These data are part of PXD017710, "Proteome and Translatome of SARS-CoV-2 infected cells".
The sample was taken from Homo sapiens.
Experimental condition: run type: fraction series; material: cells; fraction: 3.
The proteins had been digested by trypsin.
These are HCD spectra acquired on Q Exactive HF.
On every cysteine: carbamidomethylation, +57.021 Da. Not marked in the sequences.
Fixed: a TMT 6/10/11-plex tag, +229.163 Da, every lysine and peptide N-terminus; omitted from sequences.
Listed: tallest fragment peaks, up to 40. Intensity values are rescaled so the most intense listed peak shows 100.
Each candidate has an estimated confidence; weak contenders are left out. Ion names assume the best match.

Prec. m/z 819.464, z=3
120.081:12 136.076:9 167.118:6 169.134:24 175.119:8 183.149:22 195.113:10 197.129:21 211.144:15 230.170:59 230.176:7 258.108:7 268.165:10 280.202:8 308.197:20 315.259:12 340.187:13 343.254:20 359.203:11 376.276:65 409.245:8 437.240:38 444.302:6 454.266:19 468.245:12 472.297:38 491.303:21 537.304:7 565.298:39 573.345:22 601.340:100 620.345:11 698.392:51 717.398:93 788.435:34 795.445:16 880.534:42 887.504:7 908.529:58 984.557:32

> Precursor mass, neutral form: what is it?
With 1.00728 as the proton mass, (m/z − 1.00728) × 3 = 2455.370 Da.

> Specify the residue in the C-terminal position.
That is lysine (K).

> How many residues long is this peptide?
The peptide is 18 residues long.

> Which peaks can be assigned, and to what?
internal-PP-CO (167.118), internal-PV-CO (169.134), internal-PI-CO (183.149), internal-PP (195.113), internal-PV (197.129), internal-PI (211.144), cleaved tag (230.170), internal-EQ (258.108), internal-PVA (268.165), internal-PPI (308.197), a1 (315.259), internal-PLE (340.187), b1 (343.254), y4(2+) (359.203), y1 (376.276), internal-EPPI (437.240), a2 (444.302), internal-PLEQ (468.245), b2 (472.297), y2 (491.303), internal-PPLEQ (565.298), a3 (573.345), b3 (601.340), y3 (620.345), b4 (698.392), y4 (717.398), y5 (788.435), b5 (795.445), a6 (880.534), y6 (887.504), b6 (908.529), y7 (984.557)

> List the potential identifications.
IEEPPIPPLEQPVAPEDK - high, 99%

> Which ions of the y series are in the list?
y1, y2, y3, y4, y5, y6 and y7.

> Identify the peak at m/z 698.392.
The ion b4 accounts for m/z 698.392: the first 4 residues (IEEP), charge 1+.